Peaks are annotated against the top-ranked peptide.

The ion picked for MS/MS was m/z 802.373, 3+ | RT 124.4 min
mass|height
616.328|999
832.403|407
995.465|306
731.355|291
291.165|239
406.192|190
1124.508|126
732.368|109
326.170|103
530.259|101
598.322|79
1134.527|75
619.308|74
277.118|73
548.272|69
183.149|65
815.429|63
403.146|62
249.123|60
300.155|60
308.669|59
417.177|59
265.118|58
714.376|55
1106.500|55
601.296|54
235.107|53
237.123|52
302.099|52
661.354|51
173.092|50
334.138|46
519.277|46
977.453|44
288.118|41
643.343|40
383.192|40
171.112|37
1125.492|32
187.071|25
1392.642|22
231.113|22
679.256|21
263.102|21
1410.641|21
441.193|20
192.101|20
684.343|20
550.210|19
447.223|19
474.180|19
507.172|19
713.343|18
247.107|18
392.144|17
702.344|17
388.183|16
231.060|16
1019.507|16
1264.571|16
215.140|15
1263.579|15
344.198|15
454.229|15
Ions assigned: b2 = 171.112; int AT = 173.092; int GE = 187.071; int TL = 215.140; int DD = 231.060; int FT-H2O = 231.113; int DF-CO = 235.107; int YT-CO = 237.123; int YT-H2O = 247.107; int FT = 249.123; int DF = 263.102; int YT = 265.118; int EF = 277.118; int TAD = 288.118; y3 = 291.165; b3 = 300.155; int ADD = 302.099; y6^2 = 308.669; int DPI = 326.170; int GEF = 334.138; int PIDG = 383.192; y4-H2O = 388.183; int DFE = 392.144; int TADD = 403.146; y4 = 406.192; b4 = 447.223; int DDFE = 507.172; y5 = 519.277; b5-H2O = 530.259; b5 = 548.272; y6-H2O = 598.322; y6 = 616.328; b6-H2O = 643.343; b6 = 661.354; y7-H2O = 713.343; b7-H2O = 714.376; y7 = 731.355; b8-H2O = 815.429; y8 = 832.403; y9-H2O = 977.453; y9 = 995.465; b10 = 1019.507; y10-H2O = 1106.500; y10 = 1124.508; b11 = 1134.527; b12-H2O = 1263.579; b13 = 1410.641
Assignment: IGEFTLATADDFEYTDPIDGSK (0.99)
PTMs: none
Formula: C107H157N23O40
Intensity explained: 88%
Species: Chlamydomonas reinhardtii
Neutral mass: 2404.097 Da
Order taken from the database: I1-G2, A7-D10, G20-K22

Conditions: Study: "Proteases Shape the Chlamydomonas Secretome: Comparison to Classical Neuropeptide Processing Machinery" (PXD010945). The sample was obtained from Chlamydomonas reinhardtii. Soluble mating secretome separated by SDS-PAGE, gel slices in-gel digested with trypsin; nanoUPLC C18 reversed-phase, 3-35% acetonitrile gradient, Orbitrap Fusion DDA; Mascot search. Experimental condition: material: soluble secretome of mating gametes; extract: SDS-PAGE gel slice, tryptic digest. Proteins were subjected to digestion with trypsin. Instrument = Orbitrap Fusion.